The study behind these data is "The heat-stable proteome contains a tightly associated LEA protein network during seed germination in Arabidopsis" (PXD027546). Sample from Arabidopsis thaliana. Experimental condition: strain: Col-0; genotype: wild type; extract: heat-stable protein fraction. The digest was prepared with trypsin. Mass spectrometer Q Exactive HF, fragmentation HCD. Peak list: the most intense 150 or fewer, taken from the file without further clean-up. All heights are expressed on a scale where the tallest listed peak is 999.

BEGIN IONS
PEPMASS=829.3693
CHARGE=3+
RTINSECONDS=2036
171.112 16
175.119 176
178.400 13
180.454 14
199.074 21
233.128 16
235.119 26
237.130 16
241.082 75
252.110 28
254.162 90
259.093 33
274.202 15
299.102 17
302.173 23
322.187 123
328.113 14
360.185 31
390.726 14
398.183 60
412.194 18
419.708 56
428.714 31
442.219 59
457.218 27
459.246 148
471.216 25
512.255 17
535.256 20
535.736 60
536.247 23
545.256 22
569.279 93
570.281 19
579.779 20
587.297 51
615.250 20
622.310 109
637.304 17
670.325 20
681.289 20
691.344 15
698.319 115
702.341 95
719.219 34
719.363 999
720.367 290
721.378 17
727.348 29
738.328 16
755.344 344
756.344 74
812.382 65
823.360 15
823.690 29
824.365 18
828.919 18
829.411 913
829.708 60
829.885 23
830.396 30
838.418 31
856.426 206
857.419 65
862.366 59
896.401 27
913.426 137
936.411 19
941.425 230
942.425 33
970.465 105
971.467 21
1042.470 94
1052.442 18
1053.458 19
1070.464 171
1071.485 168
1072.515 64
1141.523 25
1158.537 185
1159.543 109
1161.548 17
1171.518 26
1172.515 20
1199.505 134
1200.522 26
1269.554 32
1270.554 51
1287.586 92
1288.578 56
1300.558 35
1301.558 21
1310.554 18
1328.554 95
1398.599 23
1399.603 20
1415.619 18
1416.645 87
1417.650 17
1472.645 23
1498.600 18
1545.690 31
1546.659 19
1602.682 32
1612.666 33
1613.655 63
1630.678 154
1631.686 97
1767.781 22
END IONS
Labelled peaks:
ion	m/z
y1	175.119
internal-HP	235.119
internal-EE-H2O	241.082
internal-NH	252.110
b2	254.162
internal-EE	259.093
y2	322.187
y5++	360.185
internal-HPY	398.183
y6++	428.714
y3-NH3	442.219
y3	459.246
b10++	471.216
b6	512.255
b11++	535.736
b7	569.279
b7 isotope	570.281
y9++	579.779
y4	622.310
a8	670.325
b8-NH3	681.289
b8	698.319
y5-NH3	702.341
y5	719.363
y5 isotope	720.367
a9	727.348
b9	755.344
b9 isotope	756.344
precursor-H2O+++	823.360
precursor-NH3+++	823.690
y6	856.426
a10	913.426
b10	941.425
b10 isotope	942.425
y7	970.465
y7 isotope	971.467
a11	1042.470
b11	1070.464
y9-NH3	1141.523
y9	1158.537
y9 isotope	1159.543
a12	1171.518
a12 isotope	1172.515
b12	1199.505
y10-NH3	1270.554
y10	1287.586
a13	1300.558
a13 isotope	1301.558
b13-H2O	1310.554
b13	1328.554
y11	1416.645
y11 isotope	1417.650
y12	1545.690
a16	1602.682
b16-H2O	1612.666
b16-NH3	1613.655
b16	1630.678
b16 isotope	1631.686
Likeliest peptide: RPGGGSGEGWEEESTNHPYHFR
Estimated probability: 0.99
Mods: none; Chemical formula: C107H148N34O36; Monoisotopic mass: 2485.0795 Da; Mass error: +2.6 ppm; Explained intensity: 70%; Bonds covered: 16 of 21; Precursor neutral mass: 2485.086 Da